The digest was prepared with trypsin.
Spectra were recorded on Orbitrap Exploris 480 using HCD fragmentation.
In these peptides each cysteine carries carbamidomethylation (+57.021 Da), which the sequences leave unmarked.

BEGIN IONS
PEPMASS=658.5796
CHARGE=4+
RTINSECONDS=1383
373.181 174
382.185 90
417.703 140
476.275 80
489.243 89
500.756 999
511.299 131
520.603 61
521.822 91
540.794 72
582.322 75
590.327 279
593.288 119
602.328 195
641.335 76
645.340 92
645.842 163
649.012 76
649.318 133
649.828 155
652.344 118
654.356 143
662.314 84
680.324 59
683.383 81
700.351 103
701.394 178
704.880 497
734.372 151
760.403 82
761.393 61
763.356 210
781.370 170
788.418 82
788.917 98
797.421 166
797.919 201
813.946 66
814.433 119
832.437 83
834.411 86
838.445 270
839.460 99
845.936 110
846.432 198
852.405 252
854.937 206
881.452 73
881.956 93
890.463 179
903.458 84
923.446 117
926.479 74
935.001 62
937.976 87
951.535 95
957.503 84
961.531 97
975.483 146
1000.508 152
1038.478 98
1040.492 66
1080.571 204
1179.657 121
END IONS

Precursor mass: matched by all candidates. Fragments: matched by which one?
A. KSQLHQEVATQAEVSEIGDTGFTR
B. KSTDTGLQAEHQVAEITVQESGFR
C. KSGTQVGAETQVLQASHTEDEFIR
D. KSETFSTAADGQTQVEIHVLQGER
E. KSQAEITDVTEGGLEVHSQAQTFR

Option D: KSETFSTAADGQTQVEIHVLQGER. Count the b and y ions that match: 0 for A, 3 for B, 0 for C, 21 for D and 0 for E.

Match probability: 99%
Fragment assignments: 382.185 b7-H2O++, 417.703 b8-H2O++, 476.275 y8++, 489.243 y4, 540.794 y9++, 590.327 y10++, 593.288 b5, 602.328 y5, 645.340 y11-H2O++, 645.842 y11-NH3++, 654.356 y11++, 662.314 b6-H2O, 680.324 b6, 683.383 y6-H2O, 701.394 y6, 704.880 y12++, 760.403 y13-NH3++, 763.356 b7-H2O, 781.370 b7, 788.418 y14-H2O++, 788.917 y14-NH3++, 797.421 y14++, 797.919 y14++ 13C, 834.411 b8-H2O, 838.445 y7, 845.936 y15-H2O++, 846.432 y15-NH3++, 852.405 b8, 854.937 y15++, 881.452 y16-H2O++, 881.956 y16-NH3++, 890.463 y16++, 923.446 b9, 951.535 y8, 1038.478 b10, 1080.571 y9, 1179.657 y10